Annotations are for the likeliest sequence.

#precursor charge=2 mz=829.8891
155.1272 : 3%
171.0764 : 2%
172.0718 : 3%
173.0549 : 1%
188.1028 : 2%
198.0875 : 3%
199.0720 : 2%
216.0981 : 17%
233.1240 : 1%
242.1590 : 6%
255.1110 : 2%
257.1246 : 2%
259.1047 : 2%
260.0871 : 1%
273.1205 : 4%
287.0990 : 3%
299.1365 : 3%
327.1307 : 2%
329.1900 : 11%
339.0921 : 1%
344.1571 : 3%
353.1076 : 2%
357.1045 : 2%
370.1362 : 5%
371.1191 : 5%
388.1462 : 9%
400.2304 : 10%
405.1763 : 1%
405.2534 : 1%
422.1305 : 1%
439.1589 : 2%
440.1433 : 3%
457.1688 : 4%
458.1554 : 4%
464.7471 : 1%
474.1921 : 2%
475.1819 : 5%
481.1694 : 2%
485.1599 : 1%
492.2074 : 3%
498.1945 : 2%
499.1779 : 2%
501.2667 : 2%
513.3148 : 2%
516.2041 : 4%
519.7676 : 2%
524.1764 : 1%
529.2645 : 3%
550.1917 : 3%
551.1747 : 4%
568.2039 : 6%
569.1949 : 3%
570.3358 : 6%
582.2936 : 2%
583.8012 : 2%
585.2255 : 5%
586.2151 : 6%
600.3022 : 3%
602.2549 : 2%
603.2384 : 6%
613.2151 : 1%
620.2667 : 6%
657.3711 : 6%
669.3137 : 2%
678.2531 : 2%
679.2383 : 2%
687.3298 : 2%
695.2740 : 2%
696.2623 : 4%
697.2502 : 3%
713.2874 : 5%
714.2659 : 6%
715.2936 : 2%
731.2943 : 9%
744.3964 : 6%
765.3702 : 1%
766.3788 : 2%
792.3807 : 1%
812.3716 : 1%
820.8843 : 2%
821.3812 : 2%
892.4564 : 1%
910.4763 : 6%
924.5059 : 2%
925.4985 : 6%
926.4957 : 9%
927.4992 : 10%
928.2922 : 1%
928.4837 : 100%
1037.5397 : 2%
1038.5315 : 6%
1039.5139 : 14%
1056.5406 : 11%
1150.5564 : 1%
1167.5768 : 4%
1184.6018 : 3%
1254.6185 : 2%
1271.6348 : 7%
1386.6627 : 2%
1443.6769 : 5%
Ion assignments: {"155.1272": "y1 +K[+8.0142]", "242.1590": "y2 +S", "329.1900": "y3 +S", "400.2304": "y4 +A", "513.3148": "y5 +L", "570.3358": "y6 +G", "657.3711": "y7 +S", "744.3964": "y8 +S", "928.4837": "y10 +PS", "464.7471": "y10(2+)", "1056.5406": "y11 +Q", "1184.6018": "y12 +Q", "1271.6348": "y13 +S", "1386.6627": "y14 +D", "1443.6769": "y15 +G", "216.0981": "b2 +TN", "273.1205": "b3 +G", "388.1462": "b4 +D", "475.1819": "b5 +S", "603.2384": "b6 +Q", "731.2943": "b7 +Q", "910.4763": "y10-H2O", "1038.5315": "y11-H2O", "1039.5139": "y11-NH3", "519.7676": "y11-H2O(2+)", "1167.5768": "y12-NH3", "583.8012": "y12-H2O(2+)", "1254.6185": "y13-NH3", "198.0875": "b2-H2O", "199.0720": "b2-NH3", "255.1110": "b3-H2O", "370.1362": "b4-H2O", "371.1191": "b4-NH3", "457.1688": "b5-H2O", "458.1554": "b5-NH3", "585.2255": "b6-H2O", "586.2151": "b6-NH3", "713.2874": "b7-H2O", "714.2659": "b7-NH3", "188.1028": "a2", "820.8843": "precursor-H2O(2+)", "821.3812": "precursor-NH3(2+)", "172.0718": "int NG", "173.0549": "int GD", "257.1246": "int QQ", "260.0871": "int GDS", "287.0990": "int NGD", "344.1571": "int SQQ", "529.2645": "int PSSSGL"}
Leading candidate: TNGDSQQPSSSGLASSK[+8.0142]
Probability: 0.99
Chemical formula: C58[13C]6H107N19[15N]2O30; Calculated monoisotopic mass: 1657.7635 Da; Error: +0.1 ppm; Intensity explained: 72%; Cleavages seen: 14 of 16; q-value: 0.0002

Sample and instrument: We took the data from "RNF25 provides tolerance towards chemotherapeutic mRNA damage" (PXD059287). The sample originates from Homo sapiens. Proteolysis was carried out with trypsin. Mass spectrometer: Q Exactive Plus. Fragmentation method: HCD.